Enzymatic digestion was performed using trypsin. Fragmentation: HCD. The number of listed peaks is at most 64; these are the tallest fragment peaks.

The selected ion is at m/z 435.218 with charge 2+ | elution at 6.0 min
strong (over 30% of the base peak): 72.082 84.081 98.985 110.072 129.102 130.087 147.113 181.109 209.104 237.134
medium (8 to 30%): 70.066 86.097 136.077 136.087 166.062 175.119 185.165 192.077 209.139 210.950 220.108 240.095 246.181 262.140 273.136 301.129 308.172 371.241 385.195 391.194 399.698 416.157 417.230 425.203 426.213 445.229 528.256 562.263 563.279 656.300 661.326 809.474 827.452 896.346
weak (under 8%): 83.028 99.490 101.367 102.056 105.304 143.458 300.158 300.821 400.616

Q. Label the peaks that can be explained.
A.
147.113 y1 +K
262.140 y2 +D
425.203 y3 +Y
562.263 y4 +H
661.326 y5 +V
399.698 y6^2 +H
209.104 b2 +AH
308.172 b3 +V
445.229 b4 +H
129.102 y1-H2O
130.087 y1-NH3
181.109 a2
426.213 precursor-H2O^2
209.139 internal HV-CO
237.134 internal HV
273.136 internal HY-CO
301.129 internal HY
416.157 internal HYD
72.082 imm. V
84.081 imm. K-NH3
110.072 imm. H
136.077 imm. Y

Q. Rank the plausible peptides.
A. AHVHYDK - 99%

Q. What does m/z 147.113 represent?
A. m/z: 147.113 | Ion: y1 | Description: the last residue (K), charge 1+

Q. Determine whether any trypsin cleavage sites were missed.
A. No, none.

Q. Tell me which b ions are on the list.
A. b2, b3 and b4.